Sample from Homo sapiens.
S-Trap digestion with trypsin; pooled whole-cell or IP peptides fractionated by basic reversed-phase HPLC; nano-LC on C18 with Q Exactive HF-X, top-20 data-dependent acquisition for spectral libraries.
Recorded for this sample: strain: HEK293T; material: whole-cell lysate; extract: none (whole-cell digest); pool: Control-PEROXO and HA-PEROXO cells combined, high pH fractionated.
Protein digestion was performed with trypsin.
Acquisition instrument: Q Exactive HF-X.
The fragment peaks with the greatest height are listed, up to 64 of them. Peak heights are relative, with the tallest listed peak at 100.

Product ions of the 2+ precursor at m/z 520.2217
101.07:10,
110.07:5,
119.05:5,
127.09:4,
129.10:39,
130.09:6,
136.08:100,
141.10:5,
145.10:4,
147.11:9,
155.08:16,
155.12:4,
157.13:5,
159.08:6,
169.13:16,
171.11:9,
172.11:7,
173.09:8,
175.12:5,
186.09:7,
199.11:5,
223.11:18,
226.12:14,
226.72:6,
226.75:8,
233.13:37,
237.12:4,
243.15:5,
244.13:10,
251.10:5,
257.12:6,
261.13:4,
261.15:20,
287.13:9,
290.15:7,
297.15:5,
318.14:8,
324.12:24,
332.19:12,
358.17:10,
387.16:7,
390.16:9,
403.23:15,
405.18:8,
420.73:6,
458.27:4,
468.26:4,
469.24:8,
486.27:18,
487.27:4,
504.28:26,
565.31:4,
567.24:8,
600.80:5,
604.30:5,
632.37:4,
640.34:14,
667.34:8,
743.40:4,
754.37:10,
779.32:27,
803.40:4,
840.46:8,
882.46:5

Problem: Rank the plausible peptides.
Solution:
#1 M[Oxidation]LPDKDC[Methylthio]R 0.98

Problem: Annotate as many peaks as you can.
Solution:
y1: 175.12
a2: 233.13
b2: 261.13
y2: 324.12
y6++: 390.16
y4: 567.24
y6: 779.32

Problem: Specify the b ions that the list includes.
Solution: b2.